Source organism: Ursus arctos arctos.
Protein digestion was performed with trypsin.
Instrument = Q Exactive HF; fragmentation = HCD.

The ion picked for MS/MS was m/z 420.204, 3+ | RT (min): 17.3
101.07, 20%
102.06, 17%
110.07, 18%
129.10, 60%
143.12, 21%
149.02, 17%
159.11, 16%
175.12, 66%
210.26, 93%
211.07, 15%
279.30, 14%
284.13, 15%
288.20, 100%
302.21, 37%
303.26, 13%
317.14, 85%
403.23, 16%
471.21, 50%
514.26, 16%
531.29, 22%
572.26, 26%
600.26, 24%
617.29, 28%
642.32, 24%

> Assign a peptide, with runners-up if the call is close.
RC(+57.02)PGEQQDIR
Reliability: 0.99
Runners-up: nothing close

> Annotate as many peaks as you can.
mz,ion
101.07,imm. Q
102.06,imm. E
175.12,y1
288.20,y2
317.14,b2
403.23,y3
471.21,b4
514.26,y4-NH3
531.29,y4
572.26,a5
600.26,b5
642.32,y5-NH3

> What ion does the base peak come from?
That peak, m/z 288.20, is y2: the last 2 residues (IR), charge 1+.